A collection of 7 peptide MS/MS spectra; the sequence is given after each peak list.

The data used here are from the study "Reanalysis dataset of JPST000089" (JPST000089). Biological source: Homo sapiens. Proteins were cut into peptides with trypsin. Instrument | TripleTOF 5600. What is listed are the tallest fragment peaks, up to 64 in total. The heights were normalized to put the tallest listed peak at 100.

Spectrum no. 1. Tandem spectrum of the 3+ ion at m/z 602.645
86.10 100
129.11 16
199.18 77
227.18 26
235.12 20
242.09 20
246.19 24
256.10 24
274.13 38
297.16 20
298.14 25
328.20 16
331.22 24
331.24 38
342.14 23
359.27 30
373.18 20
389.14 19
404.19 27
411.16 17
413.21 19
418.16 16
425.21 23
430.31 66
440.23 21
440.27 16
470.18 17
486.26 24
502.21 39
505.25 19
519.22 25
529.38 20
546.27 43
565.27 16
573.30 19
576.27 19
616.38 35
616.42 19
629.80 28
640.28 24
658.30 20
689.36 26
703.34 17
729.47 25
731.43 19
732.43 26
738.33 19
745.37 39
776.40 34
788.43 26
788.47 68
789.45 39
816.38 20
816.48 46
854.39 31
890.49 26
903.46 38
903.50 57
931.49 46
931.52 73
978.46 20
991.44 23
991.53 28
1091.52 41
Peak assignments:
86.10 immonium L/I
129.11 y1-H2O
199.18 a2
227.18 b2
246.19 y2
359.27 y3
373.18 internal DSVA
404.19 internal TSNT
418.16 internal SNTD
430.31 y4
529.38 y5
616.42 y6
731.43 y7
745.37 b7
788.47 y8
903.46 b9
903.50 y9
Peptide candidates:
1) LITSNTDASDGDSVALVK | 99%
Theoretical neutral mass: 1804.9054 Da
Protein: Golgin subfamily B member 1 (GOLGB1, Q14789)
Residues: 1125-1142

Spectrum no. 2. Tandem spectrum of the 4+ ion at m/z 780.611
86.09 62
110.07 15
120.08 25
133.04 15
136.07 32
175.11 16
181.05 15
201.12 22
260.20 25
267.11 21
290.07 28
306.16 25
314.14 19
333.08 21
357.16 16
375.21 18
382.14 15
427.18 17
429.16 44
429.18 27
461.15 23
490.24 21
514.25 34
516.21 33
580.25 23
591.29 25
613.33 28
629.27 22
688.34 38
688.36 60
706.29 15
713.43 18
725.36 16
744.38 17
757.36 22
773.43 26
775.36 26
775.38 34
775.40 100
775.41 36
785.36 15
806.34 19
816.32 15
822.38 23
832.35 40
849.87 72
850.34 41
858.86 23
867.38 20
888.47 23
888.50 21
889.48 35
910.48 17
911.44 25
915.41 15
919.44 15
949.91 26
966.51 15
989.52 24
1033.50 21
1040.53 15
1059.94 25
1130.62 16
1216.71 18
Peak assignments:
133.04 a1
260.20 y2
314.14 internal PTD
333.08 b3
375.21 y3
382.14 internal EDH
461.15 b4
490.24 y4
580.25 internal PEDHT
591.29 y5
688.36 y6
706.29 b12-H2O^2+
757.36 y20^3+
775.38 y7
806.34 b14-H2O^2+
832.35 b7-H2O
849.87 b15-H2O^2+
850.34 b7
858.86 b15^2+
888.47 y8
915.41 b16^2+
1059.94 b18^2+
1130.62 y10
Peptide candidates:
1) C[Carbamidomethyl]GDQNKFPEDHTAESIC[Carbamidomethyl]ELLSPTDDLK | 99%
Theoretical neutral mass: 3118.3859 Da
Protein: Reversion-inducing cysteine-rich protein with Kazal motifs (RECK, O95980)
Residues: 443-469

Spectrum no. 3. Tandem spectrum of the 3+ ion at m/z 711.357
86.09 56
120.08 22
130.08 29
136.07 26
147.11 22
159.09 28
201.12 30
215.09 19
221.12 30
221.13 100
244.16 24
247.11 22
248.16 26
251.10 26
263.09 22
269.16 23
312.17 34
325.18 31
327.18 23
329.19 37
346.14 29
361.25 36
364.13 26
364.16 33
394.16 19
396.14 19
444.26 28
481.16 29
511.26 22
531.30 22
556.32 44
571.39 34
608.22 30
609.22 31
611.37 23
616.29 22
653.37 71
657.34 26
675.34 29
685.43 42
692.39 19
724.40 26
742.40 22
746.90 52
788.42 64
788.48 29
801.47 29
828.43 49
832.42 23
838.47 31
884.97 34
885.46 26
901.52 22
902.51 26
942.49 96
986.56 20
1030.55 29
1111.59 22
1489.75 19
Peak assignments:
201.12 a2
312.17 y3-NH3
329.19 y3
556.32 y6
653.37 y7
838.47 y9
1111.59 y11
Peptide candidates:
1) EVVDLYNGMC[Carbamidomethyl]LQGPAGVPGR | 90%
Theoretical neutral mass: 2131.0190 Da
Protein: Collagen triple helix repeat-containing protein 1 (CTHRC1, Q96CG8)
Residues: 46-65

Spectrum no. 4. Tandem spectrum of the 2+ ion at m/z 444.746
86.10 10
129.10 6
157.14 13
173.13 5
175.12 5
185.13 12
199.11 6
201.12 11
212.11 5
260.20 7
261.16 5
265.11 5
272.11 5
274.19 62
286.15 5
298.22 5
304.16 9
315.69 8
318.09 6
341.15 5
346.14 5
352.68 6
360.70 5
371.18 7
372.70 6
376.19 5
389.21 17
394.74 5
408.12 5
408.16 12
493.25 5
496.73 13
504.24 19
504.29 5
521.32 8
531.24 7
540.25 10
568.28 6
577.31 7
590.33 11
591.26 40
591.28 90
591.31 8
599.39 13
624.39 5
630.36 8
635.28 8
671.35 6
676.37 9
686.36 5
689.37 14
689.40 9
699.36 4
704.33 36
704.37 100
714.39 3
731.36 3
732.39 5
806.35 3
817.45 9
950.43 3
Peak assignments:
86.10 immonium L/I
157.14 a2
173.13 internal IS-CO
175.12 y1
185.13 b2
201.12 internal IS
274.19 y2
298.22 b3
318.09 internal SDD
389.21 y3
504.24 y4
591.28 y5
686.36 y6-H2O
704.37 y6
817.45 y7
Peptide candidates:
1) ALISDDVR | 99%
Theoretical neutral mass: 887.4712 Da
Protein: cGMP-dependent protein kinase 2 (PRKG2, Q13237)
Residues: 359-366

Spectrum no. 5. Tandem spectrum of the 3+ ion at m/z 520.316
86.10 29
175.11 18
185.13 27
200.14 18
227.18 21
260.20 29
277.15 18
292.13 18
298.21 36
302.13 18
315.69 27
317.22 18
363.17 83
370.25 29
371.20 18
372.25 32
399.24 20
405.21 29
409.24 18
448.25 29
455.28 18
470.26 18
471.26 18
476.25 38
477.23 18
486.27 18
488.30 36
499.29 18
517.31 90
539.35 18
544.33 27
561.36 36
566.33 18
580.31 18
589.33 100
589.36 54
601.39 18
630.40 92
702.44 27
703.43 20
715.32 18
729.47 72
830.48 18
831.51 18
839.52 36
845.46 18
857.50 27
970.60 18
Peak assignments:
86.10 immonium L/I
185.13 internal AL
227.18 internal LL
260.20 y2
292.13 b2
298.21 internal ALL
315.69 y5^2+
363.17 b3
371.20 internal LEQ
470.26 internal QVLE
476.25 b4
499.29 y4-H2O
517.31 y4
589.33 b5
630.40 y5
702.44 b6
729.47 y6
830.48 b7
839.52 y7-H2O
857.50 y7
970.60 y8
Peptide candidates:
1) YQALLLQVLEQIK | 99%
Theoretical neutral mass: 1557.9130 Da
Protein: Nesprin-1 (SYNE1, Q8NF91)
Residues: 3686-3698

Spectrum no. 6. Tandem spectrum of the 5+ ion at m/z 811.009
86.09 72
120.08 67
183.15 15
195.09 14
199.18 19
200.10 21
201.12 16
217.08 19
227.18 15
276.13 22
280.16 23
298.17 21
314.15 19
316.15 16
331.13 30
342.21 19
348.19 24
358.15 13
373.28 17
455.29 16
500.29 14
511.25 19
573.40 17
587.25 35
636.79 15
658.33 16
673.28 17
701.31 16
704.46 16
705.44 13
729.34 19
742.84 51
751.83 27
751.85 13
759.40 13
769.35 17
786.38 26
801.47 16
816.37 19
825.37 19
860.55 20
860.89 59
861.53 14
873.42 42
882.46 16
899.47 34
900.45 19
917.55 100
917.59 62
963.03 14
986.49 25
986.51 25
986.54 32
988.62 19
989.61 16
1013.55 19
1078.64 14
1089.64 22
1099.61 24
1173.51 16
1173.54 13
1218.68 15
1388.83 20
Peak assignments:
348.19 y3
511.25 y4
587.25 b10^2+
636.79 b11^2+
658.33 y5
701.31 b12^2+
729.34 b6
742.84 b13-H2O^2+
751.83 b13^2+
759.40 y6
786.38 b7
816.37 b14-H2O^2+
825.37 b14^2+
860.89 b15^2+
873.42 y7
986.49 y8
1099.61 y9
1173.51 b10
Peptide candidates:
1) PEEVHHGEEEVETFAFQAEIAQLMSLIINTFYSNK | 90%
Theoretical neutral mass: 4049.9357 Da
Protein: Heat shock protein HSP 90-beta (HSP90AB1, P08238)
Residues: 2-36

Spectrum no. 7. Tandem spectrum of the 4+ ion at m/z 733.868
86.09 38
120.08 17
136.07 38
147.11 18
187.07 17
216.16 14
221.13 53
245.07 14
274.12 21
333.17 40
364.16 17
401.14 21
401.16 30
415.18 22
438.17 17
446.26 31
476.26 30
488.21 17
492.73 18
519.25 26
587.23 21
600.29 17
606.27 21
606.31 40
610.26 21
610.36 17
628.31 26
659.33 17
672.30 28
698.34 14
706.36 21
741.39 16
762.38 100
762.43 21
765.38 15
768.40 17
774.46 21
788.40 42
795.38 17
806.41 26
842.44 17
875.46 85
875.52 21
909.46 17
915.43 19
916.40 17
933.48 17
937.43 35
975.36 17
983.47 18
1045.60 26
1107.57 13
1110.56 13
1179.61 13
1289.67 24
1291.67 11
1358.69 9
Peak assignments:
86.09 immonium L/I
120.08 immonium F
136.07 immonium Y
147.11 y1
221.13 a2
333.17 y3
364.16 b3
401.16 internal PGMD
446.26 y4
587.23 internal PGMDEG
606.31 y5
610.26 b5-H2O
741.39 b6
762.38 y7
875.46 y8
983.47 b9
1045.60 y10
1289.67 y12
1358.69 b12
Peptide candidates:
1) TFDTYIGQGYVIPGMDEGLLGVC[Carbamidomethyl]IGEK | 90%
Theoretical neutral mass: 2931.4034 Da
Protein: Peptidyl-prolyl cis-trans isomerase FKBP9 (FKBP9, O95302)
Residues: 304-330